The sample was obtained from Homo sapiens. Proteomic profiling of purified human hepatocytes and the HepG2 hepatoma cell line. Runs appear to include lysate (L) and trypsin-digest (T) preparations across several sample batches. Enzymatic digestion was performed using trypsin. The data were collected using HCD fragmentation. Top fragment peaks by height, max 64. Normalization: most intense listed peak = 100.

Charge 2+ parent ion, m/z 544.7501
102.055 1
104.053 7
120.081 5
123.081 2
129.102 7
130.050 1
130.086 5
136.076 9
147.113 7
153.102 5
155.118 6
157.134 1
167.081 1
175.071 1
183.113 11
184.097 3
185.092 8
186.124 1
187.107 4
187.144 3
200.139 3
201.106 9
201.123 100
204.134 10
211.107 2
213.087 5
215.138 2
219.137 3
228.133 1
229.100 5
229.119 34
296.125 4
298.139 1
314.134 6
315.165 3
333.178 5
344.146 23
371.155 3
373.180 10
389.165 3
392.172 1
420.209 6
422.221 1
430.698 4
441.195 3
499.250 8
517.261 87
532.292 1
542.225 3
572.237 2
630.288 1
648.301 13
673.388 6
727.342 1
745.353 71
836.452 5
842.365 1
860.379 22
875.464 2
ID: N(deam)LDPMPSEGK
Probability correct: 99%
Calculated mass: 1087.4856 Da
Explained intensity: 86%
Organism: Homo sapiens
Stretches of unproven order: N1-L2
Annotated peaks: 201.123: a(2) | 517.261: y(5) | 745.353: y(7) | 229.119: b(2) | 344.146: b(3) | 860.379: y(8) | 648.301: y(6) | 204.134: y(2) | 373.180: y(7)++ | 201.106: int. PM-CO | 499.250: y(5)-H2O | 185.092: int. PS | 147.113: y(1) | 129.102: y(1)-H2O | 104.053: immonium M | 314.134: int. PSE | 420.209: y(4) | 130.086: y(1)-NH3 | 213.087: int. DP | 229.100: int. PM | 333.178: y(3) | 187.107: y(2)-NH3 | 296.125: int. PSE-H2O | 430.698: y(8)++ | 315.165: y(3)-H2O | 441.195: b(4) | 542.225: int. PMPSE | 371.155: int. PSEG | 211.107: b(2)-H2O | 572.237: b(5) | 186.124: y(2)-H2O | 842.365: y(8)-H2O | 102.055: immonium E | 727.342: y(7)-H2O | 167.081: int. PS-H2O | 630.288: y(6)-H2O